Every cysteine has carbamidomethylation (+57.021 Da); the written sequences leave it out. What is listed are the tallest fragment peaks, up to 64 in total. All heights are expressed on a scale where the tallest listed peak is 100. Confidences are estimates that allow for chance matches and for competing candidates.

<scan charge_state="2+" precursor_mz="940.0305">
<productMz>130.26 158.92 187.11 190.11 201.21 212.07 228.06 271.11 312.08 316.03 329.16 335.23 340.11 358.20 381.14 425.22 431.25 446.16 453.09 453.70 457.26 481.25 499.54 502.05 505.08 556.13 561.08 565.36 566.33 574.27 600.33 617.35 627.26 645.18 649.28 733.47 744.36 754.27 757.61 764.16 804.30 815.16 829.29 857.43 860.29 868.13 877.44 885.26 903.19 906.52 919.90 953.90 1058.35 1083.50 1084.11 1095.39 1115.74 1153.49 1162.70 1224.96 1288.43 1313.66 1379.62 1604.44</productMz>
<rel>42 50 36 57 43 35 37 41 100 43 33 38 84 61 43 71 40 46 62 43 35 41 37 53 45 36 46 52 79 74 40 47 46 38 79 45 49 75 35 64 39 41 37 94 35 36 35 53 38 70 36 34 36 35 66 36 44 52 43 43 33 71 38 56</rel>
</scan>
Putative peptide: [Gln->pyro-Glu]-QLDILTELINIGIGQGAK
Confidence: 0.90
Modifications: cyclisation to pyroglutamate on the N-terminus
Elemental formula: C84H143N21O27
Calculated monoisotopic mass: 1878.0462 Da
Error: +0.1 ppm
Share of listed intensity explained: 19%
Taxon: Trichodesmium erythraeum
Neutral mass: 1878.046 Da
Assigned peaks:
857.43 → y9
1083.50 → y11
1313.66 → y13
340.11 → b3
453.09 → b4
566.33 → b5
649.28 → b6-H2O
312.08 → a3

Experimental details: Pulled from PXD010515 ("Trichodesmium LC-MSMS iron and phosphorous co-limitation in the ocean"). Sample from Trichodesmium erythraeum IMS101. Recorded for this sample: strain: IMS101. The peptides result from digestion with trypsin. What were the spectra measured on? Orbitrap Fusion. MS2 resolution: low (0.5 m/z tolerance).